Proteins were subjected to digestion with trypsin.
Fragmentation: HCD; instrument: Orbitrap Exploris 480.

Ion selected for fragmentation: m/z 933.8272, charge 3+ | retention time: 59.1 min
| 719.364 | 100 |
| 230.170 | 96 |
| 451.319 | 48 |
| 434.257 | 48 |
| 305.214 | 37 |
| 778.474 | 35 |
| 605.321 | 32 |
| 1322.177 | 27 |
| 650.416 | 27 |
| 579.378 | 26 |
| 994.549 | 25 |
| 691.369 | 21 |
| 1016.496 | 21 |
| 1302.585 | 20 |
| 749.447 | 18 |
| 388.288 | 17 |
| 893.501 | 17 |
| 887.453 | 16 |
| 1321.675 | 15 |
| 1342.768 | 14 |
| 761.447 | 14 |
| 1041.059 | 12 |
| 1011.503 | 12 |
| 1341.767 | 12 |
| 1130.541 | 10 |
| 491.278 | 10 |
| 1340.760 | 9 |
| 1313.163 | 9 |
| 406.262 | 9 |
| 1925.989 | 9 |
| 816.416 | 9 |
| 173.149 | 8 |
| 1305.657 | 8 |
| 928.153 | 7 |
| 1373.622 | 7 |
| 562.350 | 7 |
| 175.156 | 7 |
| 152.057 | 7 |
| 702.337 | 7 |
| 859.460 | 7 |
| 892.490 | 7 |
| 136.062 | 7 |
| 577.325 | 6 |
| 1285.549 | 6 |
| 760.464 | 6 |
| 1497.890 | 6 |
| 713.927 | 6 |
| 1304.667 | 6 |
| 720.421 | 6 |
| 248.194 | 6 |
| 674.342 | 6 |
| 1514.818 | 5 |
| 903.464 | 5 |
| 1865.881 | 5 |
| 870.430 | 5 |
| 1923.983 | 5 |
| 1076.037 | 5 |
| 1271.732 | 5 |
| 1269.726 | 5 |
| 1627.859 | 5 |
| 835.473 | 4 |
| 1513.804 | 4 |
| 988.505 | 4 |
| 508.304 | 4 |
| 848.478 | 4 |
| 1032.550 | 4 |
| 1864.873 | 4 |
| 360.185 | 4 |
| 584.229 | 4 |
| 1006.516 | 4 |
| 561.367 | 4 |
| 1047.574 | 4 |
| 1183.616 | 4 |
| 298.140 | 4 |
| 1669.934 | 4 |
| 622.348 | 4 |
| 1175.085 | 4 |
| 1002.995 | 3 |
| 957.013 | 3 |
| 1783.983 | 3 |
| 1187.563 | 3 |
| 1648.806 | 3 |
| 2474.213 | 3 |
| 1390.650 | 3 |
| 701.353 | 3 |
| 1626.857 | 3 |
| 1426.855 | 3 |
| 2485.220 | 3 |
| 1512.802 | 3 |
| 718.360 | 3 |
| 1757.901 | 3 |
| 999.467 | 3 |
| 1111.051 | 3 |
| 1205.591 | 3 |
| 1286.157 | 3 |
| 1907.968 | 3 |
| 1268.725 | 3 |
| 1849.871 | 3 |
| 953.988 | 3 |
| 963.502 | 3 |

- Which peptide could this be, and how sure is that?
  (tmtpro)-EGNNPAENGDAK(tmtpro)TDQAQK(tmtpro)
Posterior probability: 0.99

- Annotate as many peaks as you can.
  298.14 → internal-PAE
305.21 → tag ion
406.26 → a1
434.26 → b1
451.32 → y1
491.28 → b2
561.37 → y2-H2O
562.35 → y2-NH3
577.33 → a3
579.38 → y2
584.23 → internal-PAENGD
605.32 → b3
650.42 → y3
691.37 → a4
701.35 → b4-H2O
702.34 → b4-NH3
713.93 → y7 2+
719.36 → b4
720.42 → internal-DAK(tmtpro)T
749.45 → y8 2+
760.46 → y4-H2O
761.45 → y4-NH3
778.47 → y4
816.42 → b5
835.47 → y10 2+
859.46 → a6
870.43 → b6-NH3
887.45 → b6
892.49 → y11 2+
893.50 → y5
903.46 → b12 2+
928.15 → precursor-NH3 3+
953.99 → b13 2+
957.01 → y12 2+
988.51 → a7
994.55 → y6
999.47 → b7-NH3
1003.00 → b14-NH3 2+
1011.50 → b14 2+
1016.50 → b7
1032.55 → y14-NH3 2+
1041.06 → y14 2+
1111.05 → b16 2+
1130.54 → b8
1175.09 → b17 2+
1183.62 → y17 2+
1187.56 → b9
1285.55 → b10-NH3
1302.59 → b10
1373.62 → b11
1426.86 → y7
1497.89 → y8
1669.93 → y10
1783.98 → y11

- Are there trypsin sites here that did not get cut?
  Yes; the enzyme missed 1, after K12.

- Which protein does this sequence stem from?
  Non-histone chromosomal protein HMG-17 (HMGN2, P05204), residues 65 to 82.

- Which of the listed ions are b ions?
  b1, b2, b3, b4, b5, b6, b7, b8, b9, b10, b11, b12, b13, b14, b16 and b17.